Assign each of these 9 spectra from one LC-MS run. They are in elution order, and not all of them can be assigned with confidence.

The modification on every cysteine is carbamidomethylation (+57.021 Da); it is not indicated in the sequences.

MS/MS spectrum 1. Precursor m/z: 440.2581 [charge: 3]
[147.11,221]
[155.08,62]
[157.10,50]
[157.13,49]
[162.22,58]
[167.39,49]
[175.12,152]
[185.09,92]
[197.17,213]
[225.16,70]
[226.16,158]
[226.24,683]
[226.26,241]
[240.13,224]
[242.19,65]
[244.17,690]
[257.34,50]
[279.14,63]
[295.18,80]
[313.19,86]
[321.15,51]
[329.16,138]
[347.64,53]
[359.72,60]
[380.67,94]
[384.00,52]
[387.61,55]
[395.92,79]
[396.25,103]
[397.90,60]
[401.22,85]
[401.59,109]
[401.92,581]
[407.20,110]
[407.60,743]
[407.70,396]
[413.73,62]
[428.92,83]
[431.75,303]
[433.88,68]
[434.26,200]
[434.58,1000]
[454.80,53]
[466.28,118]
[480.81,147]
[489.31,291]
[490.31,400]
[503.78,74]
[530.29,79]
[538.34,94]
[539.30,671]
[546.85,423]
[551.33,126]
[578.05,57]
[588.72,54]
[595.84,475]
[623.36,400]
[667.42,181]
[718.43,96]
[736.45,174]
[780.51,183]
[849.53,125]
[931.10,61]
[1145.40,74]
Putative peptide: KIAITRPKS[Phospho]PK
Chance of being right: 98%
Lower-ranked matches: -
Monoisotopic mass: 1317.7534 Da | Error: -0.7 ppm | Matched intensity: 49% | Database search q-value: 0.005
Peaks accounted for: 147.11 y1; 157.10 y3-98(2+); 225.16 b2-17; 226.16 y2-18; 242.19 b2; 244.17 y2; 313.19 y3-98; 407.60 precursor-98(3+); 434.26 precursor-18(3+); 434.58 precursor-17(3+); 489.31 b9-98(2+); 490.31 y9-98(2+); 503.78 y8(2+); 530.29 y9-18(2+); 538.34 y5-98; 539.30 y9(2+); 546.85 y10-98(2+); 595.84 y10(2+); 780.51 b7

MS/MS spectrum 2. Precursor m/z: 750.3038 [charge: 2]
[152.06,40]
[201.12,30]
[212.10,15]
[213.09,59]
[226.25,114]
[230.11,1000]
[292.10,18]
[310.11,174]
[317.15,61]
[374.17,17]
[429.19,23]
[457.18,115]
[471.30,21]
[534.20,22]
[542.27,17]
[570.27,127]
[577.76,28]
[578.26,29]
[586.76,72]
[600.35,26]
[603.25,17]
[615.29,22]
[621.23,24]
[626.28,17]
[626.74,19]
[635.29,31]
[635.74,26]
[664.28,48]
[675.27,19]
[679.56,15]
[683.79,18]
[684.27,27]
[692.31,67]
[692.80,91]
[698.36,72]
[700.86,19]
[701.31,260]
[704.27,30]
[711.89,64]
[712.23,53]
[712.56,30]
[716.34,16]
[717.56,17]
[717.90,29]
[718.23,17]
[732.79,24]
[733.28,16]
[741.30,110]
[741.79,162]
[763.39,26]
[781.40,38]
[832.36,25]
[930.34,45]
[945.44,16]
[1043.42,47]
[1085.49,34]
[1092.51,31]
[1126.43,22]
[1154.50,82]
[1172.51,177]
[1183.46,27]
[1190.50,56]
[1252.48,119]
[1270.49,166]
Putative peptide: no peptide assigned

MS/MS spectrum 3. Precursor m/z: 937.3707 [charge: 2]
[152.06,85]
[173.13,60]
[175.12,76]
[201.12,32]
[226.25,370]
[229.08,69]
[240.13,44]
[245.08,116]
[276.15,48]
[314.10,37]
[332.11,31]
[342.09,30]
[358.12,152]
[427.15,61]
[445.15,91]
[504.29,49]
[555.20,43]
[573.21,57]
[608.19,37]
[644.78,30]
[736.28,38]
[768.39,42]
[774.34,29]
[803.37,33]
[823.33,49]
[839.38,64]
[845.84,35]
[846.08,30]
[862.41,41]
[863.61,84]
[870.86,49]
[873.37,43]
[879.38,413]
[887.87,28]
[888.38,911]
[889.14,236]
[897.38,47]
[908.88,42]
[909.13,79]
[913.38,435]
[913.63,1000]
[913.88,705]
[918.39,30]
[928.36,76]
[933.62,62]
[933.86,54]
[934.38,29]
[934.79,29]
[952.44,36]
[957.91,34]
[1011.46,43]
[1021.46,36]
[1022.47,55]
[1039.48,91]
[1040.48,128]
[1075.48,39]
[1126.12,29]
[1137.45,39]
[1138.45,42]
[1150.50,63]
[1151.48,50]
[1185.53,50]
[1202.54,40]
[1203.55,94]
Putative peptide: none found

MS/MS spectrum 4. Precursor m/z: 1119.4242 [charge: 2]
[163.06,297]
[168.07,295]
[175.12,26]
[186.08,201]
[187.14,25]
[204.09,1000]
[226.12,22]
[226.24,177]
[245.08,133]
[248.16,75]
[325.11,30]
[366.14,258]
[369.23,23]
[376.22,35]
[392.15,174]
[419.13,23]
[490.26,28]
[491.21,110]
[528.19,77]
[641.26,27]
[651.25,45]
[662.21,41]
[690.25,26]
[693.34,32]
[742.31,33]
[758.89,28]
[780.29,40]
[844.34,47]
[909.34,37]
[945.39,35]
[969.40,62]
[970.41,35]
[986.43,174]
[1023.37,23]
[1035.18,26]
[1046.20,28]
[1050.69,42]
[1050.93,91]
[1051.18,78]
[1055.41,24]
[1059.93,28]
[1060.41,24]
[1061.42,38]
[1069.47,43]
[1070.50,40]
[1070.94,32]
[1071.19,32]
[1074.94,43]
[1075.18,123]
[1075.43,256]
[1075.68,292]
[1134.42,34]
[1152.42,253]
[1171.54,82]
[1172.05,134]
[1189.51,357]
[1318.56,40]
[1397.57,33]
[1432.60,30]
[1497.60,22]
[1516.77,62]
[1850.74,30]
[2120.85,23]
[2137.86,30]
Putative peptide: not identified

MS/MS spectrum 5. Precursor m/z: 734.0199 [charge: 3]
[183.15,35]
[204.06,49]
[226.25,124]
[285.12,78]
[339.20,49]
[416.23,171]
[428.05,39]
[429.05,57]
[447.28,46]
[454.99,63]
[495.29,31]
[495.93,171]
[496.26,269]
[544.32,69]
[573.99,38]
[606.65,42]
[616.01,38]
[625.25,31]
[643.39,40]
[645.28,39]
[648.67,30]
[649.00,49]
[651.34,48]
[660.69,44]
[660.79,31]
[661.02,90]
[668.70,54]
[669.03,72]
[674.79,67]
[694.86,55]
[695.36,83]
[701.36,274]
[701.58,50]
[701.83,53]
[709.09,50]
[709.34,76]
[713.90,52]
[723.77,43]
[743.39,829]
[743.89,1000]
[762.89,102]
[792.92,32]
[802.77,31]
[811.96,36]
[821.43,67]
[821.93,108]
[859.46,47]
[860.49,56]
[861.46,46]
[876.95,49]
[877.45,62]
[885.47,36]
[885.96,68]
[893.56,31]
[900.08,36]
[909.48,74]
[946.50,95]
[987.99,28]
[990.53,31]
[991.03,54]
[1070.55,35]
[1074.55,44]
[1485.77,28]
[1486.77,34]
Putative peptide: unassigned

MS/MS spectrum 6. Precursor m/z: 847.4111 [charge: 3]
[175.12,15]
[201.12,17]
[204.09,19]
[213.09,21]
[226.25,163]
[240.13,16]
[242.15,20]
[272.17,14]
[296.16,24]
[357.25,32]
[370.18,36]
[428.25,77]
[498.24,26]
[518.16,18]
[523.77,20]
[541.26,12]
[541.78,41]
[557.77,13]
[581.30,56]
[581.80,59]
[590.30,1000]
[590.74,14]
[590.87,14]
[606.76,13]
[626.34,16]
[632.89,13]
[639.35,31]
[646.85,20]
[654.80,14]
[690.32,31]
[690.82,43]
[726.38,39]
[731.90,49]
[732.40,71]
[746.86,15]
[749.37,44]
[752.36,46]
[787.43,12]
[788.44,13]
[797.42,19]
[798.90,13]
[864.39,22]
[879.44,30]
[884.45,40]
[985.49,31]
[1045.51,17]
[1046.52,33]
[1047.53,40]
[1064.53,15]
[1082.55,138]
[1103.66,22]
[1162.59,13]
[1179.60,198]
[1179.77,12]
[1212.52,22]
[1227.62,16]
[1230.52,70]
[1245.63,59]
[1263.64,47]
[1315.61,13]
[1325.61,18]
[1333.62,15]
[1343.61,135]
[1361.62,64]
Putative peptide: unidentified

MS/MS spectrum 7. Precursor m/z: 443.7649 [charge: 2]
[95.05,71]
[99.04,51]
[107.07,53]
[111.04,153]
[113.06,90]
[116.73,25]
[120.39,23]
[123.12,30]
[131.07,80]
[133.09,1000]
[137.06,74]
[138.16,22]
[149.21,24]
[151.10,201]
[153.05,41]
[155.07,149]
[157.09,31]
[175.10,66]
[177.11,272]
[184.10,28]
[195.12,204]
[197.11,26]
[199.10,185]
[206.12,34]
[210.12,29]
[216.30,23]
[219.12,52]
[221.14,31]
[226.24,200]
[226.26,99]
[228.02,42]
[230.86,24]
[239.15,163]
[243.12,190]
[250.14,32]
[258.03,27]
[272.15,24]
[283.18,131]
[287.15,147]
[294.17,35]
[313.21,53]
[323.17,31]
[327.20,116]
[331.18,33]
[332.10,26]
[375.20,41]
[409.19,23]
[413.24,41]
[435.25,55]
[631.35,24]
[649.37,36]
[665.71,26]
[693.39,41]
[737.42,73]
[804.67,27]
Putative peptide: no peptide assigned

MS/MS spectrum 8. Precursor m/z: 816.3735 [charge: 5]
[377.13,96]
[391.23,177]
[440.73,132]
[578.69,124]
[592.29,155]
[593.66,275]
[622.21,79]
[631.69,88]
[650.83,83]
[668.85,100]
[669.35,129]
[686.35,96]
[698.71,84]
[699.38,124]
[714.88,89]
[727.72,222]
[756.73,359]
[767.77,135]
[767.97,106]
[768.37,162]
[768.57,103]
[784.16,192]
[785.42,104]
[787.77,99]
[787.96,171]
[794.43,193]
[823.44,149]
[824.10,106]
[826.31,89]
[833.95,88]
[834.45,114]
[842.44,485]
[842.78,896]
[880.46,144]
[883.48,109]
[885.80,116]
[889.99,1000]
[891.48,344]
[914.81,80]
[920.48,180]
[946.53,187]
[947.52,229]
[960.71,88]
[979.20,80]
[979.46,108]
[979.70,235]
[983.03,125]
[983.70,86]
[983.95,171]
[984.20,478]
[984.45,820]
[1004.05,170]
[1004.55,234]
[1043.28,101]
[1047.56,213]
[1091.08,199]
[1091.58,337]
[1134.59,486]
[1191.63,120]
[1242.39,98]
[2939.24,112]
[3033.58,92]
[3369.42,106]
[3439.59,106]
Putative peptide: unidentified

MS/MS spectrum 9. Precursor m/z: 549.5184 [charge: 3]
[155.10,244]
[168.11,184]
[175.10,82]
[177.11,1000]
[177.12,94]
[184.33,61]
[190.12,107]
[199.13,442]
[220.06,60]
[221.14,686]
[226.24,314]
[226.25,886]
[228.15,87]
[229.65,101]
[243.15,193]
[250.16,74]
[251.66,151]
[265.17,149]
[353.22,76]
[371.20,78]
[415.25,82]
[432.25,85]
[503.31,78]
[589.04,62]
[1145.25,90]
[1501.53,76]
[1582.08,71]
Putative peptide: no reliable match

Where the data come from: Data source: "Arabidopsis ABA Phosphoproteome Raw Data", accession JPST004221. Source species: Arabidopsis thaliana. Conditions of this sample: strain: Col-0; genotype: wild type; material: shoot; treatment: abscisic acid (ABA); dose: 50 µM; time: 90 min; extract: phosphopeptide enrichment (HAMMOC). Proteolytic enzyme: trypsin. Fragmentation was carried out by HCD, with Q Exactive as the instrument.